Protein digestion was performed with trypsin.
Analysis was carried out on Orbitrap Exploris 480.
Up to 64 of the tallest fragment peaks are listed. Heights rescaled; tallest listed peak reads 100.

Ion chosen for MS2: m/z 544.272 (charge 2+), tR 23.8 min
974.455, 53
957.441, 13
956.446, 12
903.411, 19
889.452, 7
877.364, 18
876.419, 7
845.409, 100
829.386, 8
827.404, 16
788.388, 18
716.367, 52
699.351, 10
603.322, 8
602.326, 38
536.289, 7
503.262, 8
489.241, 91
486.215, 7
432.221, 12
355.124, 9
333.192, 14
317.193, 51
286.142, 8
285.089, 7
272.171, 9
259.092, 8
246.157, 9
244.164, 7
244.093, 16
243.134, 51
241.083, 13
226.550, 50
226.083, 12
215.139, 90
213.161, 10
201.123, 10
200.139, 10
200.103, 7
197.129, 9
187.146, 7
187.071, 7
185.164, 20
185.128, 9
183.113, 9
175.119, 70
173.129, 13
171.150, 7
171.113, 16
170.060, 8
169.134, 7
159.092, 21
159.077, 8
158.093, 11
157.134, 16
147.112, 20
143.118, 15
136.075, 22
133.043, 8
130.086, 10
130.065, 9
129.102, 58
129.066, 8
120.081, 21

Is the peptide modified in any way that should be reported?
No.

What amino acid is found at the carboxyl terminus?
R (arginine).

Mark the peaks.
[(143.118, "LG-CO internal"), (158.093, "y(1)-NH3"), (159.077, "DA-CO internal"), (171.113, "LG internal"), (175.119, "y(1)"), (187.071, "DA internal"), (215.139, "a(2)"), (226.083, "EN-H2O internal"), (241.083, "EE-H2O internal"), (243.134, "b(2)"), (244.093, "EN internal"), (246.157, "y(2)"), (259.092, "EE internal"), (286.142, "LGD internal"), (317.193, "y(3)"), (432.221, "y(4)"), (486.215, "b(4)"), (489.241, "y(5)"), (602.326, "y(6)"), (716.367, "y(7)"), (827.404, "y(8)-H2O"), (845.409, "y(8)"), (956.446, "y(9)-H2O"), (957.441, "y(9)-H2O isotope"), (974.455, "y(9)")]

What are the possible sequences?
IEENLGDAAR - almost certain, 99%

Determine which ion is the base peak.
The signal at m/z 845.409 is annotated y(8): the last 8 residues (ENLGDAAR), charge 1+.

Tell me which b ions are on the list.
b2 and b4.